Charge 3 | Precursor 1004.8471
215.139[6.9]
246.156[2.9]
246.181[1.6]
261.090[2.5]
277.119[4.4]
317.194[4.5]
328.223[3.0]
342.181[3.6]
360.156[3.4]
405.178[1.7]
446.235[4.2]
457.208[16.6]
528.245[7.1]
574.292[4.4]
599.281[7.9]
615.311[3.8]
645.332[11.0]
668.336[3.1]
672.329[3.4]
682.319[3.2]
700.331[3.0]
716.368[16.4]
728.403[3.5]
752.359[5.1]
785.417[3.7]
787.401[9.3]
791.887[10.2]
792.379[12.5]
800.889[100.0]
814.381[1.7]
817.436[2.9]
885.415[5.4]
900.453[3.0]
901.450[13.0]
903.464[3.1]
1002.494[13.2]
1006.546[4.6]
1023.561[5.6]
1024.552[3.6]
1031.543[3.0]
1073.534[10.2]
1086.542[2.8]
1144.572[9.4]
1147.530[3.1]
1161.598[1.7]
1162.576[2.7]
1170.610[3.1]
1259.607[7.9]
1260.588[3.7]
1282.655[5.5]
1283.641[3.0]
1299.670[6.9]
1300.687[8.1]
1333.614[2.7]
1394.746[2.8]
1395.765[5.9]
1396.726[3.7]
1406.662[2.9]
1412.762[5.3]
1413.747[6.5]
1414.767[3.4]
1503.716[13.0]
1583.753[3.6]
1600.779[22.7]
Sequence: TLIWNGPLGAFEIPPFDAATNAAAQEAAR (99%)
Formula: C137H206N36O41
Calculated mass: 3011.5141 Da
Precursor mass error: +1.8 ppm
Matched intensity: 80%
Backbone bonds with an ion: 19 of 28
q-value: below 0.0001
From protein: Phosphoglycerate kinase (pgk, A1B3B8)
Order not fixed by the main ion series: T1-L2, W4-A10, F11-E12, A28-R29
Ions assigned:
215.139: b2
246.156: y2
277.119: FE internal
317.194: y3
328.223: b3
342.181: PPF internal
360.156: PFD internal
405.178: GAFE internal
446.235: y4
457.208: PPFD internal
528.245: PPFDA internal
574.292: y5
599.281: PPFDAA internal
615.311: PLGAFE internal
645.332: y6
668.336: b6-NH3
716.368: y7
752.359: y15 2+
787.401: y8
791.887: y16-H2O 2+
792.379: y16-NH3 2+
800.889: y16 2+
901.450: y9
1002.494: y10
1006.546: b10-NH3
1023.561: b10
1073.534: y11
1144.572: y12
1259.607: y13
1282.655: b12-NH3
1299.670: b12
1394.746: b13-H2O
1406.662: y14
1412.762: b13
1503.716: y15
1583.753: y16-NH3
1600.779: y16

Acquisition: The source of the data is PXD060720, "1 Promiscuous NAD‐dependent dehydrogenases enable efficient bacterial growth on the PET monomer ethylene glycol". Sample organism: Paracoccus denitrificans SD1. Experimental condition: material: cells. Proteolysis: trypsin. Mass spectrometer Orbitrap Exploris 480, fragmentation HCD.